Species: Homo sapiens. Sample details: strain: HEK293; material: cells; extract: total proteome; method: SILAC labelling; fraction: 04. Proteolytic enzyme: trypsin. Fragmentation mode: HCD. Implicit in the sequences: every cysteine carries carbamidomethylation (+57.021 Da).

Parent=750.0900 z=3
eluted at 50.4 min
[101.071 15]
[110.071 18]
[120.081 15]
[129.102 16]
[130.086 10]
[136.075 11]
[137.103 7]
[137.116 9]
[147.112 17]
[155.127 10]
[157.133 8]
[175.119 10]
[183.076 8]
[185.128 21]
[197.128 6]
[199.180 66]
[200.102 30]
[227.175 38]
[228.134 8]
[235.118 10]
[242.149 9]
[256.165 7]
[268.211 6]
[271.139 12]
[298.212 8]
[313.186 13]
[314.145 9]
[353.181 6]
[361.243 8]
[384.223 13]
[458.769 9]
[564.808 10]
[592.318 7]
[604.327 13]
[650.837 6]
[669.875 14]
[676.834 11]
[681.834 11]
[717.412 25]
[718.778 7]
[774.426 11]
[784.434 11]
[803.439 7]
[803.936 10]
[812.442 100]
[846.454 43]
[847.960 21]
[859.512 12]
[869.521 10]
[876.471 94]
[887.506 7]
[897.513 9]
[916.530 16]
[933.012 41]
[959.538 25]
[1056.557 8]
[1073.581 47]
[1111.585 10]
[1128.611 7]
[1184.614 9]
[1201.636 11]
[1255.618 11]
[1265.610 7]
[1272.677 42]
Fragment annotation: y1 +R (175.119), y8 (916.530), y8++ (458.769), y10 +PD (1128.611), y10++ (564.808), y12++ +PI (669.875), y15++ +PTS (812.442), y16++ +A (847.960), y17++ +G (876.471), y18++ +L (933.012), b2 +LA (185.128), b3 +A (256.165), b4 +Q (384.223), y10-NH3 (1111.585), y15-H2O++ (803.439), a2 (157.133), LGA internal (242.149), AAQ internal (271.139), AQL internal (313.186), Imm-Q (101.071), y15-H2O++ iso1 (803.936)
Interpretation: LAAQLGAPTSPIPDSAIVNTRR
Confidence in the match: highly likely
Runners-up: n/a
Formula: C97H166N30O31 | Mass error: +6.5 ppm | Source protein: tRNA endonuclease ANKZF1 (ANKZF1, Q9H8Y5) | Position in protein: 666-687 | Taxon: Homo sapiens
Likely also present: LIAQNLELNETIK (2+, m/z 749.93): y1 (147.112), b2 (227.175), b3 (298.212), y3 (361.243), y5 (604.327), y6 (717.412), y7 (846.454), y8 (959.538), y9 (1073.581), y10 (1201.636), y11 (1272.677)